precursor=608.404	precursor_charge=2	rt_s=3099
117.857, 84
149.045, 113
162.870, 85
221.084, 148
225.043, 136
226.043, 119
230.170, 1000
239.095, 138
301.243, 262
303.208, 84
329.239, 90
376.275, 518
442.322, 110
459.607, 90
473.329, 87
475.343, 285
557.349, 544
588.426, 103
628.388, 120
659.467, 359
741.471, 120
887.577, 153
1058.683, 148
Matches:
* (tmt)-VLDAIVK(tmt)	0.99
Mods: a TMT 6/10/11-plex tag on the N-terminus and a TMT 6/10/11-plex tag on K7
Formula: C51[13C]8H104N10[15N]2O14
Intensity explained: 75%
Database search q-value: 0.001
Organism: Danio rerio
Observed mass: 1214.793 Da
Fragment ions: 230.170 (intact tag), 557.349 (b3), 376.275 (y1), 659.467 (y4), 475.343 (y2), 301.243 (a1), 887.577 (y6), 628.388 (b4), 741.471 (b5), 442.322 (b2), 588.426 (y3), 329.239 (b1)

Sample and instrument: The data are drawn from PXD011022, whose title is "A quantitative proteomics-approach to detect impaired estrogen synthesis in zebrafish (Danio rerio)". The sample derives from Danio rerio. Recorded for this sample: material: testis; time: 21 days exposure. Enzyme: trypsin. Data were collected on Q Exactive.